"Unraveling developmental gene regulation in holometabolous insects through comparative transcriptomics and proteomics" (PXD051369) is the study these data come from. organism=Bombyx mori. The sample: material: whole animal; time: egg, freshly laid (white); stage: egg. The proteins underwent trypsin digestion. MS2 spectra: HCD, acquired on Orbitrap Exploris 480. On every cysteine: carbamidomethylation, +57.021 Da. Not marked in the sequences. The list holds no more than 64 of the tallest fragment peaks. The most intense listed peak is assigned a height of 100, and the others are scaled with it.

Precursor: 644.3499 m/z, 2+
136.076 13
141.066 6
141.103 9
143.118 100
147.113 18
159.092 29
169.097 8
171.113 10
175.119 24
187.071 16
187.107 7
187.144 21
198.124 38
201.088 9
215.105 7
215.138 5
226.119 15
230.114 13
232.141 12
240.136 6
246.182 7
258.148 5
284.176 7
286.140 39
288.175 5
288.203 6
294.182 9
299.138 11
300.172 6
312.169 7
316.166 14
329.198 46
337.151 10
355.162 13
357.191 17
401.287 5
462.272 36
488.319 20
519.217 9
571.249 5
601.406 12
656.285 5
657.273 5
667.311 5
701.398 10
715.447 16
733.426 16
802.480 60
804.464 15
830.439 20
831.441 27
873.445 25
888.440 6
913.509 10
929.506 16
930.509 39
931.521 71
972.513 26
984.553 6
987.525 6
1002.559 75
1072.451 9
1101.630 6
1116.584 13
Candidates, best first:
1. ADVAESNLSLIR (99%)
Theoretical neutral mass: 1286.6830 Da; Mass error: +1.7 ppm; Share of listed intensity explained: 32%; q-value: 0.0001
Labelled peaks: 175.119 [y1], 187.071 [b2], 258.148 [a3], 286.140 [b3], 288.203 [y2], 401.287 [y3], 488.319 [y4], 601.406 [y5], 715.447 [y6], 802.480 [y7], 913.509 [y8-H2O], 931.521 [y8], 984.553 [y9-H2O], 1002.559 [y9], 1101.630 [y10]